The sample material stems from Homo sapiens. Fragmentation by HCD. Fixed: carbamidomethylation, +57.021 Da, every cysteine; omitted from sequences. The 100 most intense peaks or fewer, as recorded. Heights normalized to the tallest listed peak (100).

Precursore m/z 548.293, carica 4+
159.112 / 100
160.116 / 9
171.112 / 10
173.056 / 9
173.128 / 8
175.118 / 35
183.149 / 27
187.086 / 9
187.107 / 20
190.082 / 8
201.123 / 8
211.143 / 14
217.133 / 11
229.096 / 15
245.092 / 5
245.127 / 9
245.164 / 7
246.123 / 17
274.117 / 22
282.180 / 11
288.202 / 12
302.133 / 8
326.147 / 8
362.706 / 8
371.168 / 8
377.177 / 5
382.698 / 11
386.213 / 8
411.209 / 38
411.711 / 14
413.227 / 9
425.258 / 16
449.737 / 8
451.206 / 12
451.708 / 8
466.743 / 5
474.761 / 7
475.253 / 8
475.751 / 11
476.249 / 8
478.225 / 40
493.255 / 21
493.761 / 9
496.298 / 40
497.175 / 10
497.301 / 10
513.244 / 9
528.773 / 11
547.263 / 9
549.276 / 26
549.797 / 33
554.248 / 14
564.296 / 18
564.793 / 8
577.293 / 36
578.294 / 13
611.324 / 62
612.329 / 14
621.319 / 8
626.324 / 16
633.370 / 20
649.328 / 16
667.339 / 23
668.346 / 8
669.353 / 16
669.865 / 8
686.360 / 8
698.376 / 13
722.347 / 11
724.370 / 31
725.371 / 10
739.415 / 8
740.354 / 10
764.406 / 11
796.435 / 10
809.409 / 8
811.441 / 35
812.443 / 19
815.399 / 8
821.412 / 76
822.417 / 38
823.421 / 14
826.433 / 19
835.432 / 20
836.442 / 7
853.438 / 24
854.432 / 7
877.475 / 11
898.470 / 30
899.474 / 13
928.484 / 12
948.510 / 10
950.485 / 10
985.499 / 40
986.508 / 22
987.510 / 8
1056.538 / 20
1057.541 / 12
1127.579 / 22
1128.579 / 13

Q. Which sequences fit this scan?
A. SVDISHTLPIAASSSLDAHIR
How sure: confident

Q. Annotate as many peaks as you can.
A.
175.118 → y1
288.202 → y2
425.258 → y3
496.298 → y4
611.324 → y5
362.706 → y6²⁺
811.441 → y7
898.470 → y8
449.737 → y8²⁺
985.499 → y9
493.255 → y9²⁺
1056.538 → y10
528.773 → y10²⁺
1127.579 → y11
564.296 → y11²⁺
669.353 → y13²⁺
187.107 → b2
302.133 → b3
740.354 → b7
853.438 → b8
950.485 → b9
475.751 → b9²⁺
722.347 → b7-H2O
835.432 → b8-H2O
466.743 → b9-H2O²⁺
159.112 → a2
173.128 → internal-IS-CO
183.149 → internal-LP-CO
201.123 → internal-IS
211.143 → internal-LP
282.180 → internal-PIA
326.147 → internal-SHT
160.116 → a2 13C
476.249 → b9²⁺ 13C
493.761 → y9²⁺ 13C
497.301 → y4 13C
564.793 → y11²⁺ 13C
612.329 → y5 13C
812.443 → y7 13C
836.442 → b8-H2O 13C
899.474 → y8 13C
986.508 → y9 13C
987.510 → y9 13C2
1057.541 → y10 13C
1128.579 → y11 13C

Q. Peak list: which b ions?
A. b2, b3, b7, b8 and b9.